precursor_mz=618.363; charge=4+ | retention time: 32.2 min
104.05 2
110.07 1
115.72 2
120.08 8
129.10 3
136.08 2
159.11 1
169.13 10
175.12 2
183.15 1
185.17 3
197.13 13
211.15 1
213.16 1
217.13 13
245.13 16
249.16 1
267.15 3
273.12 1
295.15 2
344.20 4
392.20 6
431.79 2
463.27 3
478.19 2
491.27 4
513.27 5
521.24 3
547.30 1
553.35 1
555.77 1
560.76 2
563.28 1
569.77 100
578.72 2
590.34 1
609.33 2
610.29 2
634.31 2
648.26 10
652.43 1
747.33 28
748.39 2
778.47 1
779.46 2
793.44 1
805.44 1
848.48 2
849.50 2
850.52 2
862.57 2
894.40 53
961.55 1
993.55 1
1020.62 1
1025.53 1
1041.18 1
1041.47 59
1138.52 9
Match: LVKEGFDIHPEVMIPLVIHKR (very likely)
Elemental formula: C115H188N30O28S
Monoisotopic mass: 2469.3930 Da
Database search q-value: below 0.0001
Protein: Pyruvate, phosphate dikinase (DEACI_1288, A0A8S0X7P4)
Taxon: Acididesulfobacillus acetoxydans
Measured neutral mass: 2469.423 Da
Order not fixed by the main ion series: L1-V2, K3-M13, P15-L16, I18-K20
Explained peaks: 104.05: M immonium | 110.07: H immonium | 120.08: F immonium | 175.12: y1 | 185.17: a2 | 213.16: b2 | 431.79: y7^2 | 553.35: y4 | 652.43: y5 | 748.39: b13^2 | 862.57: y7

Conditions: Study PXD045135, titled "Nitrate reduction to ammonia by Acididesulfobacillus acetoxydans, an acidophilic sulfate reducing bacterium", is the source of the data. The sample was prepared from Acididesulfobacillus acetoxydans. Sample conditions: strain: DSM 29876; material: cells; medium: anoxic basal medium with glycerol and yeast extract; time: mid-exponential phase; treatment: nitrate as electron acceptor (20 mM nitrate). Enzymatic digestion was performed using trypsin. Peptides were fragmented with HCD and the spectra were recorded on Orbitrap Exploris 480.